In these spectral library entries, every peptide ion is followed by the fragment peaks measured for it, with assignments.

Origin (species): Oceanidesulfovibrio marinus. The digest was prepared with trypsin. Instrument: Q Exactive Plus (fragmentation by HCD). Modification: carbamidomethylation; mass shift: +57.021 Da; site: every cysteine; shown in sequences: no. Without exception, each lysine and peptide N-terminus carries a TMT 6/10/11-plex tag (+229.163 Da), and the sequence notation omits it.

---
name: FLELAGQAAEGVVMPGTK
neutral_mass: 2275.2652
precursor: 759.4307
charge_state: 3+
peak_list:
  120.0809: 14  # immonium F
  136.0754: 7
  149.0448: 14
  159.0915: 14
  167.0553: 24
  186.0870: 13
  201.0869: 7
  220.4563: 10
  221.0842: 10
  225.0427: 16
  230.1698: 16  # cleaved tag
  239.0946: 26
  257.1242: 8  # internal AGQ
  258.1082: 13  # internal AEG
  263.1384: 8
  272.1236: 5  # internal AAE
  281.0504: 14
  299.0612: 100
  301.0579: 15
  307.1959: 5  # y4-H2O(2+)
  316.2018: 13  # y4(2+)
  344.9762: 5
  355.0690: 27
  357.0664: 7
  359.0277: 43
  361.0257: 11
  376.2750: 24  # y1
  381.7216: 5  # y5(2+)
  395.1916: 8
  402.2457: 12
  415.0359: 23
  417.0333: 10
  429.0881: 17
  430.0884: 19
  430.7574: 8
  431.0850: 6
  433.2964: 13
  473.3269: 5
  477.3222: 5  # y2
  488.7500: 5
  494.7867: 10
  503.1071: 6
  504.1073: 8
  527.3165: 7
  530.3049: 47
  534.3441: 7  # y3
  565.8234: 16
  619.3622: 8  # b3
  623.3720: 6
  631.3969: 75  # y4
  641.4204: 6
  658.8536: 6
  660.4282: 8
  712.4543: 7
  732.4540: 10  # b4
  762.4374: 21  # y5
  788.3987: 7
  803.4856: 14  # b5
  861.5056: 13  # y6
  940.5407: 8
  976.4888: 10
  988.5677: 12  # b7
  1059.6061: 11  # b8
  1130.6368: 6  # b9
P(correct): 99%

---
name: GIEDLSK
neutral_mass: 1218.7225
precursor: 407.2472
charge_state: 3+
peak_list:
  102.0553: 9  # immonium E
  110.0715: 4
  120.0808: 3
  156.0766: 2
  158.0921: 2
  173.1282: 1  # internal LS-CO
  175.1187: 4
  183.1125: 2  # internal LS-H2O
  186.6437: 4
  201.1231: 7  # internal LS
  220.4121: 2
  223.1520: 1  # y2-H2O(2+)
  227.0656: 3  # internal ED-H2O
  230.1698: 14  # cleaved tag
  232.1572: 7  # y2(2+)
  245.0763: 2  # internal ED
  248.1803: 1
  265.1626: 1
  279.6933: 1  # y3-H2O(2+)
  287.1909: 7  # b1
  294.1444: 3
  343.2531: 1
  372.2801: 8  # a2
  375.2720: 2
  376.2749: 50  # y1
  395.2402: 3
  400.2749: 29  # b2
  401.2444: 1  # parent-H2O(3+)
  413.7277: 1
  445.2963: 4  # y2-H2O
  458.2807: 1
  462.3042: 3
  463.3070: 100  # y2
  473.2911: 5
  491.2815: 2
  501.3225: 4  # a3
  529.3176: 23  # b3
  546.3433: 1
  558.3799: 2  # y3-H2O
  572.3596: 4
  576.3911: 5  # y3
  626.3338: 3  # b4-H2O
  643.3414: 3
  644.3444: 100  # b4
  654.3387: 1
  655.3334: 2
  673.4066: 1  # y4-H2O
  691.4168: 2  # y4
  729.4341: 1  # a5
  757.4280: 5  # b5
P(correct): 98%

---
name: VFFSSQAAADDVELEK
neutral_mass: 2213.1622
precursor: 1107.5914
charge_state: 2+
peak_list:
  123.0620: 17
  123.0677: 9
  123.1177: 18
  123.1234: 11
  123.1732: 9
  123.1789: 6
  173.1491: 5
  175.1561: 7
  176.1594: 9
  188.1594: 6
  230.1698: 100  # cleaved tag
  248.1804: 5
  276.8885: 4
  276.9058: 4
  277.0130: 6
  277.0317: 4
  301.2427: 36  # a1
  301.6737: 5
  329.2377: 83  # b1
  376.2747: 93  # y1
  448.3114: 8  # a2
  476.3062: 51  # b2
  505.3173: 30  # y2
  595.3817: 10  # a3
  618.4014: 41  # y3
  623.3746: 48  # b3
  710.4066: 28  # b4
  730.3917: 6
  747.4445: 22  # y4
  779.4297: 6  # b5-H2O
  797.4407: 19  # b5
  846.5125: 35  # y5
  907.4874: 6  # b6-H2O
  925.4968: 27  # b6
  961.5405: 32  # y6
  996.5341: 31  # b7
  1019.5543: 12
  1022.6040: 4
  1043.5918: 6
  1063.5409: 7
  1067.5665: 33  # b8
  1068.0480: 8
  1075.5667: 7
  1076.5656: 27  # y7
  1098.5806: 23  # parent-H2O(2+)
  1099.0835: 34  # parent-NH3(2+)
  1138.6072: 10  # b9
  1147.6028: 28  # y8
  1218.6394: 25  # y9
  1253.6359: 26  # b10
  1289.6764: 26  # y10
  1368.6611: 23  # b11
  1400.7186: 4  # y11-NH3
  1417.7366: 9  # y11
  1467.7330: 6  # b12
  1504.7715: 14  # y12
  1591.7958: 16  # y13
  1596.7770: 13  # b13
  1738.8737: 10  # y14
  1838.9197: 9
  1885.9462: 18  # y15
  1984.9974: 4
  2056.0354: 10
  2058.0466: 18
P(correct): 99%

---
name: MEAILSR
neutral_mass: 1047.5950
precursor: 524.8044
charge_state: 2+
peak_list:
  110.0715: 7
  112.0872: 8  # immonium R-NH3
  115.0868: 5
  116.0708: 6
  131.2038: 5
  131.3231: 3
  136.0754: 6
  157.1082: 4  # y1-H2O
  158.0921: 23  # y1-NH3
  175.1187: 100  # y1
  176.1595: 4
  186.1124: 7
  188.1597: 5
  195.0761: 8
  201.1232: 6  # internal LS
  213.0868: 15
  214.1069: 8
  220.6839: 5
  220.6933: 6
  220.7076: 9
  230.1698: 45  # cleaved tag
  245.1241: 21  # y2-NH3
  248.1801: 16
  257.1609: 4
  262.1506: 4  # y2
  317.2018: 4
  329.2368: 4
  333.2156: 5  # a1
  358.2070: 11  # y3-NH3
  361.2094: 12  # b1
  375.2349: 4  # y3
  376.2743: 14
  426.1865: 8
  486.2892: 4
  487.3086: 5
  490.2521: 13  # b2
  492.8052: 6
  500.7936: 4
  502.3010: 6
  509.8007: 4
  515.3031: 8
  515.7997: 22  # parent-H2O(2+)
  520.7943: 11
  531.2881: 5
  559.3563: 14  # y5
  561.2896: 28  # b3
  606.3680: 6
  618.3356: 4
  621.8195: 4
  645.3870: 5
  646.3846: 5
  673.3885: 9
  674.3738: 43  # b4
  688.3955: 9  # y6
  707.3768: 5
  707.8754: 6
  756.4274: 5
  774.4343: 9
  787.4565: 18  # b5
  819.4379: 7
  874.4922: 9  # b6
  889.4876: 8
  890.4812: 33
  891.4777: 40
P(correct): 99%